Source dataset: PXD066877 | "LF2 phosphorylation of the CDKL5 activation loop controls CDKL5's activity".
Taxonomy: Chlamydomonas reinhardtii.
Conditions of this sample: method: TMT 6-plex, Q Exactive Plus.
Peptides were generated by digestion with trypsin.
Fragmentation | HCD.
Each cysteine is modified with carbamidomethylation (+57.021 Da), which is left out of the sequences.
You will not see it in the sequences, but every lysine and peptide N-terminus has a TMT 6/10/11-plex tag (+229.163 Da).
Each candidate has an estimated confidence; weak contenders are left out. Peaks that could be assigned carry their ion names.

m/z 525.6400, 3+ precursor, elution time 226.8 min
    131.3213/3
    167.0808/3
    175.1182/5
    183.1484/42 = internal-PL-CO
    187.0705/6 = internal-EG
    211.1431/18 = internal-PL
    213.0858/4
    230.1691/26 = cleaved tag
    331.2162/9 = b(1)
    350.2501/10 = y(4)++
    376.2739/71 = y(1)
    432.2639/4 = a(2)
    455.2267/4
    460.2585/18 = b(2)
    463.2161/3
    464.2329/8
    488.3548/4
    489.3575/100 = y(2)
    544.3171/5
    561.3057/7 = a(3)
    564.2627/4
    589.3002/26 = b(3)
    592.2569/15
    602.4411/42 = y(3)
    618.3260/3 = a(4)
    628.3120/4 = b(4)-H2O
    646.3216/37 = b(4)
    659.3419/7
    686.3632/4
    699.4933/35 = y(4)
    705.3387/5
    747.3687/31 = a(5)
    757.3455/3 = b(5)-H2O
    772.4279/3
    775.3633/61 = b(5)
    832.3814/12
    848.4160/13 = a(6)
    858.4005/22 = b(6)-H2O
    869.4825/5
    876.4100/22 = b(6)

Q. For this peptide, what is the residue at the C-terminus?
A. That is lysine (K).

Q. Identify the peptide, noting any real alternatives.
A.
* TEEGETPLLK: 0.99

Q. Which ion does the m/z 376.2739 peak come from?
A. Peak at m/z 376.2739, assigned y(1): the last residue (K), charge 1+.

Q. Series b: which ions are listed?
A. b1, b2, b3, b4, b5 and b6.

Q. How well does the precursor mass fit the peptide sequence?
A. The error is +0.8 ppm, given a calculated m/z of 525.6396.

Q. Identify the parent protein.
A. Uncharacterized protein (CHLRE_17g735350v5, A0A2K3CRC2), residues 246 to 255.